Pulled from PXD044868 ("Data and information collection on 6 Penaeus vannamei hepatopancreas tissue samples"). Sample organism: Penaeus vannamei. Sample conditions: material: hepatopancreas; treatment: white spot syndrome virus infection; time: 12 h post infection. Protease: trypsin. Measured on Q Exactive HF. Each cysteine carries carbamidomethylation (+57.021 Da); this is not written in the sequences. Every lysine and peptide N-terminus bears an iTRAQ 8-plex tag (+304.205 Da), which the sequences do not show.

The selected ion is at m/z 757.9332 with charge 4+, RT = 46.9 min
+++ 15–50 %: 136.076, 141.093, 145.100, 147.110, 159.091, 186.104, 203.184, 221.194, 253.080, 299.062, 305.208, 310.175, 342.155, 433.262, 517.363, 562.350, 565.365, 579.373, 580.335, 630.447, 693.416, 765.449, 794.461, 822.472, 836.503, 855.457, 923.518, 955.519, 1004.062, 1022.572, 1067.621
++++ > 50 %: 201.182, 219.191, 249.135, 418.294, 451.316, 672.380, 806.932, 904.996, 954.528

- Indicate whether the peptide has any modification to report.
  No, none.

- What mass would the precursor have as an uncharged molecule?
  It is 3027.704 Da, since (m/z − 1.00728) × 4 gives that value.

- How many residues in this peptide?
  19 residues in total.

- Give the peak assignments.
  451.316 → y1
579.373 → y2
765.449 → y3
822.472 → y4
923.518 → y5
672.380 → b6^2+
806.932 → b9^2+
855.457 → b10^2+
904.996 → b11^2+
954.528 → b12^2+
1004.062 → b13^2+
562.350 → y2-NH3
159.091 → W immonium

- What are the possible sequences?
  ECGFIKPGDPVVVVTGWQK, high

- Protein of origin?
  Pyruvate kinase (B6RHH5), residues 494 to 512 (shared; other genes: 3).

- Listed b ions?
  b6, b9, b10, b11, b12 and b13.

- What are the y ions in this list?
  y1, y2, y3, y4 and y5.